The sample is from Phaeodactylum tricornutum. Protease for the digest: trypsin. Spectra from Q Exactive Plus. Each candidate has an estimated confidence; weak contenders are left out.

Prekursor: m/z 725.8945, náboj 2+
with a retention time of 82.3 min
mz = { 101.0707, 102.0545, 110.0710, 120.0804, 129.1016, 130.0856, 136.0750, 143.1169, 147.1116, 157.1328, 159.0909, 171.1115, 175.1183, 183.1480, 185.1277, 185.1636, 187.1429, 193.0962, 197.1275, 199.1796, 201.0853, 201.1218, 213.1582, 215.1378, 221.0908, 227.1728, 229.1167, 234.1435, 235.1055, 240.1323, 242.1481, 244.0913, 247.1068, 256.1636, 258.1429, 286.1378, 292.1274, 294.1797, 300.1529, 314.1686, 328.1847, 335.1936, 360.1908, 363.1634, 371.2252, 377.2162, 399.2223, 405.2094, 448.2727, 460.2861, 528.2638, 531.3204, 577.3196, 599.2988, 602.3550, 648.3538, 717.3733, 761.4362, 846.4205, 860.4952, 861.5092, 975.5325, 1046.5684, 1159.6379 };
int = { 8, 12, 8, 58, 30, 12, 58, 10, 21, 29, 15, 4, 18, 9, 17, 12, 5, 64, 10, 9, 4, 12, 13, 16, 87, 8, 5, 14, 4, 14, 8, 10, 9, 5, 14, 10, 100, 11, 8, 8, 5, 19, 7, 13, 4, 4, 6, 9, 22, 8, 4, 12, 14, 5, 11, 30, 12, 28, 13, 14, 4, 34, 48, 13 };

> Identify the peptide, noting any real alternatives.
GYALADVLAELTSK [99%]

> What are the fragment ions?
| m/z | ion |
|---|---|
| 102.0545 | imm. E |
| 129.1016 | y1-18 |
| 130.0856 | y1-17 |
| 136.0750 | imm. Y |
| 147.1116 | y1 |
| 157.1328 | AL-28 internal |
| 185.1277 | AL internal |
| 185.1636 | VL-28 internal |
| 187.1429 | LT-28 internal |
| 193.0962 | a2 |
| 197.1275 | LT-18 internal |
| 201.0853 | AE internal |
| 213.1582 | VL internal |
| 215.1378 | LT internal |
| 221.0908 | b2 |
| 234.1435 | y2 |
| 235.1055 | YA internal |
| 256.1636 | ALA internal |
| 286.1378 | ADV internal |
| 292.1274 | b3 |
| 300.1529 | LAD internal |
| 314.1686 | LAE internal |
| 328.1847 | DVL internal |
| 335.1936 | y3 |
| 377.2162 | a4 |
| 399.2223 | LADV internal |
| 405.2094 | b4 |
| 448.2727 | y4 |
| 577.3196 | y5 |
| 648.3538 | y6 |
| 717.3733 | precursor-17^2 |
| 761.4362 | y7 |
| 860.4952 | y8 |
| 975.5325 | y9 |
| 1046.5684 | y10 |
| 1159.6379 | y11 |

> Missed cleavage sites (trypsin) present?
None present.

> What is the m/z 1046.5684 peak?
The signal at m/z 1046.5684 corresponds to y10, namely the last 10 residues (ADVLAELTSK), charge 1+.

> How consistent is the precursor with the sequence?
The error is +2.0 ppm relative to the theoretical m/z of 725.8930.